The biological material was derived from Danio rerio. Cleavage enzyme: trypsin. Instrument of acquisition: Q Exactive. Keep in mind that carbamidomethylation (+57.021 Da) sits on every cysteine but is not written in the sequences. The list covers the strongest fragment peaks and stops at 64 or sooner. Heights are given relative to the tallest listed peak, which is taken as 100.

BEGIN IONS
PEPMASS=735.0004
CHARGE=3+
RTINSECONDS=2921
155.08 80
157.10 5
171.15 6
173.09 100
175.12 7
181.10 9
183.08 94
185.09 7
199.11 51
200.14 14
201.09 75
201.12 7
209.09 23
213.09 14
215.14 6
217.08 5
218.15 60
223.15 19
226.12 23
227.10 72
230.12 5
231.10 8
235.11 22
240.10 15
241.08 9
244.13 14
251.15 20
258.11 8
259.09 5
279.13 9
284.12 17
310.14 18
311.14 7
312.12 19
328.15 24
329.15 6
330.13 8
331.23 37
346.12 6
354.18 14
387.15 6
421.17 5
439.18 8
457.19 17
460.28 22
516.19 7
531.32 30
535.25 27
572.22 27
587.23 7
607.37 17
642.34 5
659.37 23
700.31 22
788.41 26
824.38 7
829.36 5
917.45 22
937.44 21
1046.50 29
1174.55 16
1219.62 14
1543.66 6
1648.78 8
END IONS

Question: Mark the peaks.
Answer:
173.09 → a2
183.08 → b2-H2O
201.09 → b2
227.10 → internal-EP
218.15 → y2
199.11 → internal-EP-CO
331.23 → y3
531.32 → y5
1046.50 → y9
572.22 → internal-PETED
788.41 → y7
328.15 → internal-PET
209.09 → internal-EP-H2O
659.37 → y6
917.45 → y8
460.28 → y4
700.31 → internal-PETEDK
937.44 → y16 2+
312.12 → b3-H2O
310.14 → internal-PET-H2O
457.19 → internal-EPET
1174.55 → y10
240.10 → internal-QE-H2O
200.14 → y2-H2O
244.13 → internal-DK
213.09 → internal-ET-H2O
241.08 → internal-EE-H2O
231.10 → internal-ET
258.11 → internal-QE
330.13 → b3
824.38 → y14 2+
311.14 → internal-EQA-H2O
201.12 → y2-NH3
516.19 → internal-QEEE
346.12 → internal-TED
387.15 → internal-QEE
329.15 → internal-EQA
642.34 → y6-NH3
230.12 → internal-QE-CO
259.09 → internal-EE

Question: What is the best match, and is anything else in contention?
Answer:
1) EAEPETEDKQEEEQAEIAK [almost certain, 99%]

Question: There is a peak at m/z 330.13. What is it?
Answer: m/z 330.13 corresponds to b3, i.e. the first 3 residues (EAE), charge 1+.

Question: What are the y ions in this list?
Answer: y2, y3, y4, y5, y6, y7, y8, y9, y10, y14 and y16.